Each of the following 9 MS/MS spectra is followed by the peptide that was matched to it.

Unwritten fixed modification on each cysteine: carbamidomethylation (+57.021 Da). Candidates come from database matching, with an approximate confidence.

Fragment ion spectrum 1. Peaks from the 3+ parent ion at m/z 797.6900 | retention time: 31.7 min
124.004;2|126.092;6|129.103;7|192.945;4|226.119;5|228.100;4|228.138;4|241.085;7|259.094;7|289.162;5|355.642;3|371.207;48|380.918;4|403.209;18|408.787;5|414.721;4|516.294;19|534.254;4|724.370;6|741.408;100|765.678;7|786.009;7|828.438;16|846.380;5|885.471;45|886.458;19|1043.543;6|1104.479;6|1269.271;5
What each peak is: 226.119 [internal PQ], 228.138 [internal LN], 241.085 [internal EE-H2O], 259.094 [internal EE], 289.162 [y2], 371.207 [y6^2], 403.209 [y3], 414.721 [y7^2], 516.294 [y4], 724.370 [y6-NH3], 741.408 [y6], 828.438 [y7], 846.380 [b7], 885.471 [y8], 1043.543 [y10], 1104.479 [b9]
Candidate peptides:
1. (ac)-GMKDDKEEEEDGTGSPQLNNR (0.90)
Modifications: acetylation on the N-terminus | Formula: C94H151N29O42S | Precursor error: +7.9 ppm | Source protein: Beta-arrestin-1 (ARRB1, P49407)

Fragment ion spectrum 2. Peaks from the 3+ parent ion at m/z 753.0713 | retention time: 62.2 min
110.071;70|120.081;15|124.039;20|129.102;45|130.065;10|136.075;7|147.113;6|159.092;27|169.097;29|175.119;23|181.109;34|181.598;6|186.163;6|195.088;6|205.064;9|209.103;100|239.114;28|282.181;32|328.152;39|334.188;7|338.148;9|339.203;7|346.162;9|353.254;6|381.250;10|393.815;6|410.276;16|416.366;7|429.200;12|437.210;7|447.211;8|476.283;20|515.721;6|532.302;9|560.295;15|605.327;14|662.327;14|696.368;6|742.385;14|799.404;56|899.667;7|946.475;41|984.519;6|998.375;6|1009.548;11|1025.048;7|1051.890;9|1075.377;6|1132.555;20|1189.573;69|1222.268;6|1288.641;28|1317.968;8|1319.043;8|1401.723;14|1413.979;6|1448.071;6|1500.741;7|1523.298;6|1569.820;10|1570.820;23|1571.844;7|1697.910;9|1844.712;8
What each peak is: 110.071 [imm(H)], 120.081 [imm(F)], 159.092 [imm(W)], 169.097 [internal PA], 175.119 [y1], 181.109 [a2], 195.088 [internal GH], 209.103 [b2], 239.114 [internal HT], 282.181 [internal PAL], 328.152 [b3-H2O], 346.162 [b3], 381.250 [internal PALV], 410.276 [internal IKPA], 429.200 [b4-H2O], 447.211 [b4], 476.283 [y4], 532.302 [a5], 560.295 [b5], 605.327 [y5], 742.385 [y6], 799.404 [y7], 946.475 [y8], 1025.048 [y18^2], 1132.555 [y9], 1189.573 [y10], 1288.641 [y11], 1401.723 [y12], 1569.820 [y14], 1697.910 [y15]
Candidate peptides:
1. HAHTIKPALVGWFGHELSTR (0.99)
Modifications: none | Formula: C104H157N31O26 | Precursor error: +0.2 ppm | Source protein: Kynureninase (KYNU, Q16719)

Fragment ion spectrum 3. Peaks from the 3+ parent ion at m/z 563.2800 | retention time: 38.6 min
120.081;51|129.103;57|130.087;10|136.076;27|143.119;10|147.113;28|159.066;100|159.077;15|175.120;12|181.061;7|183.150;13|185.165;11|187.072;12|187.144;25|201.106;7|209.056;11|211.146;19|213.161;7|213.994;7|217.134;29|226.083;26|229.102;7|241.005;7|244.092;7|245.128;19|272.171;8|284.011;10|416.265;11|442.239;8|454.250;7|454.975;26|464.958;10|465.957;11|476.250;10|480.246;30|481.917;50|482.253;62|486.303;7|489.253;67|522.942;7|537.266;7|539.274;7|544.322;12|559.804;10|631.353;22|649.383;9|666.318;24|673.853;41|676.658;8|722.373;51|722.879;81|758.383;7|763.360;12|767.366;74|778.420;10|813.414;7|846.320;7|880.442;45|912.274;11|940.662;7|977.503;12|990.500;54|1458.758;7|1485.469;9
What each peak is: 120.081 [imm(F)], 175.120 [y1], 226.083 [b2-H2O], 244.092 [b2], 416.265 [y3], 454.250 [internal PPMK], 476.250 [internal FSQL], 481.917 [y12^3], 482.253 [y12^3 isotope], 544.322 [y4], 559.804 [y9^2], 631.353 [y5], 673.853 [y11^2], 722.373 [y12^2], 722.879 [y12^2 isotope], 778.420 [y6], 990.500 [y8]
Candidate peptides:
1. ENPPMKPDFSQLQR at M+1 (0.90)
Modifications: none | Formula: C73H115N21O23S | Source protein: Histone chaperone ASF1B (ASF1B, Q9NVP2)

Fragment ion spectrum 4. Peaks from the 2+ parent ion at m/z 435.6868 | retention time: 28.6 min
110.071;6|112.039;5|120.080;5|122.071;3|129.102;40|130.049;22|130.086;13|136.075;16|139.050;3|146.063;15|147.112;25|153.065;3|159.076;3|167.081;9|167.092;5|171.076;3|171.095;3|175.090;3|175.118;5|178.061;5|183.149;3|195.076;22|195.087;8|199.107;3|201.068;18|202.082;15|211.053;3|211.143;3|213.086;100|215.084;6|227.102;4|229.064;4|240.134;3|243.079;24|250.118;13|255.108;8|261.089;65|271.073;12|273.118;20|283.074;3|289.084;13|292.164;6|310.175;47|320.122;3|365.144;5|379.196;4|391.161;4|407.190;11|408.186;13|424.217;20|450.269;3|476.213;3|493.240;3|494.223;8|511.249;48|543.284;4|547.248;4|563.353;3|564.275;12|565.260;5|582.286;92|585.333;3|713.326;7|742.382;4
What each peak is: 129.102 [y1-H2O], 130.049 [a1], 130.086 [y1-NH3], 136.075 [imm(Y)], 147.112 [y1], 159.076 [internal AS], 202.082 [internal SN], 255.108 [internal ASN-H2O], 261.089 [a2], 271.073 [b2-H2O], 273.118 [internal ASN], 289.084 [b2], 292.164 [y2-H2O], 310.175 [y2], 365.144 [internal SNY], 407.190 [y3-NH3], 424.217 [y3], 493.240 [y4-H2O], 494.223 [y4-NH3], 511.249 [y4], 564.275 [y5-H2O], 565.260 [y5-NH3], 582.286 [y5], 713.326 [y6]
Candidate peptides:
1. (ac)-DMASNYK (0.99)
Modifications: acetylation on the N-terminus | Formula: C36H55N9O14S | Precursor error: +0.1 ppm | Source protein: Myoglobin (MB, P02144)

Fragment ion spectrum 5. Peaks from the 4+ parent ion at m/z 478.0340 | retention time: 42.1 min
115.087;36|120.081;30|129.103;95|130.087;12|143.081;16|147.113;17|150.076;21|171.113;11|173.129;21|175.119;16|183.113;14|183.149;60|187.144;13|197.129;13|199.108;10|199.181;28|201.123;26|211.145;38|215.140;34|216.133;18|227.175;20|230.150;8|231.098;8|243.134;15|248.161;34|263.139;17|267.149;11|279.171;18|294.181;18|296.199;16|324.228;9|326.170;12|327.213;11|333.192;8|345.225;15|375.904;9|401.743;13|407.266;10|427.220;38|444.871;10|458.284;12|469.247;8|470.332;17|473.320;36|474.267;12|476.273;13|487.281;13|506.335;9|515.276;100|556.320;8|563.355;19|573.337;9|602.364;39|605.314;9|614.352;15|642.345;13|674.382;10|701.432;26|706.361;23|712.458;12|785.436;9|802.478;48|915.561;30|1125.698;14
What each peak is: 115.087 [a2], 129.103 [y1-H2O], 130.087 [y1-NH3], 143.081 [b2], 147.113 [y1], 324.228 [internal PII], 326.170 [internal LDP], 327.213 [internal GLR], 375.904 [y10^3], 401.743 [y7^2], 427.220 [internal PTLD], 458.284 [y8^2], 473.320 [y4], 563.355 [y10^2], 602.364 [y5], 701.432 [y6], 802.478 [y7], 915.561 [y8], 1125.698 [y10]
Candidate peptides:
1. AASKPTLDPIITVEGLRK (0.90)
Modifications: none | Formula: C85H149N23O26 | Precursor error: +1.3 ppm | Source protein: Cysteine-rich protein 2-binding protein (KAT14, Q9H8E8)

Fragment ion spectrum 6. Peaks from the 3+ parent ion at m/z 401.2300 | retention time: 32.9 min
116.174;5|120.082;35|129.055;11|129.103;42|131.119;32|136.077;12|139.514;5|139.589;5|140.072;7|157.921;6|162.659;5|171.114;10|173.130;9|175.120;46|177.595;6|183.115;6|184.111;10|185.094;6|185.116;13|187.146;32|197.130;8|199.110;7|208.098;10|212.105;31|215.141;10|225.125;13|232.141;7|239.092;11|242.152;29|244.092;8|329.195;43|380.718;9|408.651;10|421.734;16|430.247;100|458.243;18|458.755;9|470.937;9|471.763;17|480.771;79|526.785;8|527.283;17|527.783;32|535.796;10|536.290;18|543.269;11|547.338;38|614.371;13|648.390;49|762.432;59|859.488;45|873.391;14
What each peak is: 120.082 [imm(F)], 171.114 [internal TP-CO], 175.120 [y1], 184.111 [internal PN-CO], 199.110 [internal TP], 212.105 [internal PN], 225.125 [b2-NH3], 242.152 [b2], 421.734 [y7-NH3^2], 430.247 [y7^2], 471.763 [y8-H2O^2], 480.771 [y8^2], 535.796 [y9-H2O^2], 536.290 [b5-H2O], 547.338 [y4], 648.390 [y5], 762.432 [y6], 859.488 [y7]
Candidate peptides:
1. LQTPNTFPKR (0.99)
Modifications: none | Formula: C54H88N16O15 | Precursor error: +5.5 ppm | Source protein: Nucleolar and coiled-body phosphoprotein 1 (NOLC1, Q14978)

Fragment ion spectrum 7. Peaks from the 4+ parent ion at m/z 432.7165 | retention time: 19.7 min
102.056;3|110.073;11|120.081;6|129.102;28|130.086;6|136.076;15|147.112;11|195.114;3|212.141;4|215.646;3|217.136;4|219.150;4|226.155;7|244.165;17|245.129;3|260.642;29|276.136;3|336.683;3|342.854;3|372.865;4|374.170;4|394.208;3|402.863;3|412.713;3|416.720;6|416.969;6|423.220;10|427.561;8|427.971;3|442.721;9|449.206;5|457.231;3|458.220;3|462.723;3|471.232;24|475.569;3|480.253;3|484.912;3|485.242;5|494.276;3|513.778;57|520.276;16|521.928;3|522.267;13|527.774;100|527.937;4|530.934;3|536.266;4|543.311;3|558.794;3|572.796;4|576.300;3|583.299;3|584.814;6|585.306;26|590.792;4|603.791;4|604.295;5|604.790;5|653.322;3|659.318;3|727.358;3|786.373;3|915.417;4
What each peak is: 102.056 [imm(E)], 110.073 [imm(H)], 120.081 [imm(F)], 129.102 [y1-H2O], 130.086 [y1-NH3], 136.076 [imm(Y)], 147.112 [y1], 212.141 [b2-CH4SO], 260.642 [y4^2], 276.136 [b2], 374.170 [internal PFE], 402.863 [y9^3], 423.220 [y3], 449.206 [y7-H2O^2], 458.220 [y7^2], 494.276 [a4], 520.276 [y4], 522.267 [b4], 536.266 [b8^2], 603.791 [y9^2], 604.295 [y9^2 isotope], 604.790 [b9^2], 653.322 [b10^2], 786.373 [y6], 915.417 [y7]
Candidate peptides:
1. M(ox)KFVYKEEHPFEK (0.99)
Modifications: oxidation on M1 | Formula: C81H118N18O22S | Precursor error: -1.1 ppm | Source protein: Gamma-aminobutyric acid receptor-associated protein (GABARAP, O95166)

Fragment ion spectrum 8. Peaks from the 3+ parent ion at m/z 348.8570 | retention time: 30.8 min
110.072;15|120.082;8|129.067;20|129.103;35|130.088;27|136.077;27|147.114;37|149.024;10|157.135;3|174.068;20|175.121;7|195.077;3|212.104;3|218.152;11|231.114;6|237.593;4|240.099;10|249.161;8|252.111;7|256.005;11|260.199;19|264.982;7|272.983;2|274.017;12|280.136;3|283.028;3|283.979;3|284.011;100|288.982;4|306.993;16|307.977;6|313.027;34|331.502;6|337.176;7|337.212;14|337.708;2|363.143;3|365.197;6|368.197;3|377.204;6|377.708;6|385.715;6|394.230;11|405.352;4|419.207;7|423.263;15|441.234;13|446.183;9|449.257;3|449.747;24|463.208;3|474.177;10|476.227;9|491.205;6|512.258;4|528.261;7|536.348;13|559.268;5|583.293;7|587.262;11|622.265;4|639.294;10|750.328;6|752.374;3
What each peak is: 110.072 [imm(H)], 129.103 [y1-H2O], 130.088 [y1-NH3], 136.077 [imm(Y)], 147.114 [y1], 240.099 [b2-H2O], 260.199 [y2], 337.212 [y5^2], 365.197 [internal NHL], 385.715 [y6-NH3^2], 394.230 [y6^2], 423.263 [y3], 449.747 [y7-NH3^2], 491.205 [b4-H2O], 528.261 [internal NHLY], 536.348 [y4]
Candidate peptides:
1. EQNHLYLK (0.99)
Modifications: none | Formula: C47H73N13O14 | Precursor error: +8.8 ppm | Source protein: Abnormal spindle-like microcephaly-associated protein (ASPM, Q8IZT6)

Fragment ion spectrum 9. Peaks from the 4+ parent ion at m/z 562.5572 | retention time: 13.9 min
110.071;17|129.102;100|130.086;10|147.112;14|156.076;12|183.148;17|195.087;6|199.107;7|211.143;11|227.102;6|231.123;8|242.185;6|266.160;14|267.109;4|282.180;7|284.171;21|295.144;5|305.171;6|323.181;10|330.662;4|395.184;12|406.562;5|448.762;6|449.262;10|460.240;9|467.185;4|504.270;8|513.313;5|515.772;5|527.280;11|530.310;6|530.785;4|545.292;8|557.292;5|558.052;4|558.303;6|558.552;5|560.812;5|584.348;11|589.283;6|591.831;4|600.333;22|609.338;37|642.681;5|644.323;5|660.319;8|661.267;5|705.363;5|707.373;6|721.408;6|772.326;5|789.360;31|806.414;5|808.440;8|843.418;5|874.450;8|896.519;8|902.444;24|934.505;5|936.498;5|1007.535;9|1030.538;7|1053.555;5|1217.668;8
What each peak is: 110.071 [imm(H)], 129.102 [y1-H2O], 130.086 [y1-NH3], 147.112 [y1], 183.148 [internal PL-CO], 195.087 [internal GH], 211.143 [internal PL], 242.185 [internal IK], 266.160 [y2-H2O], 267.109 [internal HE], 282.180 [internal PLA], 284.171 [y2], 295.144 [b5^2], 305.171 [b3-H2O], 323.181 [b3], 330.662 [b6^2], 395.184 [b7^2], 406.562 [y11^3], 449.262 [y12^3], 460.240 [b4], 467.185 [internal HEAE], 504.270 [y9^2], 513.313 [y4], 515.772 [b9^2], 558.052 [precursor-H2O^4], 558.303 [precursor-NH3^4], 558.552 [precursor-NH3^4 isotope], 560.812 [y10^2], 584.348 [y5], 589.283 [b5], 600.333 [y11-H2O^2], 609.338 [y11^2], 660.319 [b6], 721.408 [y6], 772.326 [b7-NH3], 789.360 [b7], 808.440 [y7], 874.450 [a8], 902.444 [b8], 936.498 [y8], 1007.535 [y9], 1030.538 [b9], 1217.668 [y11]
Candidate peptides:
1. KGHHEAEIKPLAQSHATKHK (0.99)
Modifications: none | Formula: C98H159N33O28 | Precursor error: -1.6 ppm | Source protein: Myoglobin (MB, P02144)

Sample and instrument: The origin of the sample is Homo sapiens. Proteins were proteolysed with trypsin. Frag. method: HCD.